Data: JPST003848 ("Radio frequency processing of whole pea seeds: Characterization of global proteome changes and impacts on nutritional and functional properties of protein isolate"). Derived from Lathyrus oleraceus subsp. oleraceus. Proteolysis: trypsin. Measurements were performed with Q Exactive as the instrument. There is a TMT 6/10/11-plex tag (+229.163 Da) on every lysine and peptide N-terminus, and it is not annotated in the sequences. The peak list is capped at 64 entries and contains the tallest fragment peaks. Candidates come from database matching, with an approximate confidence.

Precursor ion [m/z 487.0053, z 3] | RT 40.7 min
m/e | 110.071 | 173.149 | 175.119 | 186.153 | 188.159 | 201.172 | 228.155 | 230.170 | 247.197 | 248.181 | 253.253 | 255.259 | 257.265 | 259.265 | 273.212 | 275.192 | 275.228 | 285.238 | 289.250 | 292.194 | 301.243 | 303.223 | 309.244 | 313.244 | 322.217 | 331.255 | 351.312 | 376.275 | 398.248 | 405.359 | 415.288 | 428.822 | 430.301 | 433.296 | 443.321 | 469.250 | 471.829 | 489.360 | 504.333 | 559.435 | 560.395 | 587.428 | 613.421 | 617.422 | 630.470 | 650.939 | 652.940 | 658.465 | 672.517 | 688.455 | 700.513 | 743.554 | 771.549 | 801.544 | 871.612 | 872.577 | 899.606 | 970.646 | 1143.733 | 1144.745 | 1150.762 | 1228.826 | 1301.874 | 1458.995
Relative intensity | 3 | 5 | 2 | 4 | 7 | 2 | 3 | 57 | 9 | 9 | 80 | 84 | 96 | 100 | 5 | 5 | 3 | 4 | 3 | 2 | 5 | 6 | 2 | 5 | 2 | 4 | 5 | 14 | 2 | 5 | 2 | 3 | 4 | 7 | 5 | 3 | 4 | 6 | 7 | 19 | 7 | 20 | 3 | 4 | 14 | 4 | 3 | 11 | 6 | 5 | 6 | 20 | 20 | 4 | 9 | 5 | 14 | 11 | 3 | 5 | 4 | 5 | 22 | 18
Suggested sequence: KALQALK - secure
Modified residues: only the fixed ones | Backbone bonds with an ion: 6 of 6 | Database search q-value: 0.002 | Neutral mass: 1457.994 Da | Stretches of unproven order: none
Assigned peaks: 230.170 is cleaved tag | 587.428 is b1 | 743.554 is a3 | 771.549 is b3 | 559.435 is a1 | 1458.995 is p | 630.470 is a2 | 899.606 is b4 | 376.275 is y1 | 658.465 is b2 | 970.646 is b5 | 871.612 is a4 | 560.395 is y3 | 489.360 is y2 | 872.577 is y6 | 688.455 is y4 | 801.544 is y5